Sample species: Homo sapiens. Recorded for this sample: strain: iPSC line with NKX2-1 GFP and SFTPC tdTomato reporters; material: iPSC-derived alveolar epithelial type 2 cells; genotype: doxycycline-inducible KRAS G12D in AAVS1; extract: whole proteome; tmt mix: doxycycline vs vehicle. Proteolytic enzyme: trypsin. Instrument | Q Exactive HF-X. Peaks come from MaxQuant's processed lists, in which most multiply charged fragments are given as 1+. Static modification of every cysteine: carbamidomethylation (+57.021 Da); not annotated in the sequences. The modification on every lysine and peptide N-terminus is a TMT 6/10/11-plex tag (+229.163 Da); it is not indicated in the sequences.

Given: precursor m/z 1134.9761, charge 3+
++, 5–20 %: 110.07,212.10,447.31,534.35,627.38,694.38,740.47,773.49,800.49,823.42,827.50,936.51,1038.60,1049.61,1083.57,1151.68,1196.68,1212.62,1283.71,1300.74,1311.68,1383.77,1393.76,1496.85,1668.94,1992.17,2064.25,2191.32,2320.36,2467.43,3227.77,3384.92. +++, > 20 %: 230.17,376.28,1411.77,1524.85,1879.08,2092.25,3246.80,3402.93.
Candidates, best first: {"GKEFEFSQLPLKVEFLECSAK": 0.99}
Mods: only the fixed ones
Precursor error: -0.5 ppm
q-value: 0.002
Stretches of unproven order: G1-E3, F4-E5, P10-L11
Peaks accounted for:
230.17 intact tag
376.28 y1
447.31 y2
534.35 y3
694.38 y4
773.49 b3
823.42 y5
936.51 y6
1049.61 b5
1083.57 y7
1151.68 b14-18^2+
1196.68 b6
1212.62 y8
1283.71 b7
1311.68 y9
1383.77 a8
1393.76 b8-18
1411.77 b8
1496.85 a9
1524.85 b9
1668.94 y10
1879.08 y12
1992.17 y13
2064.25 a12
2092.25 b12
2191.32 b13
2320.36 b14
2467.43 b15
3402.93 prec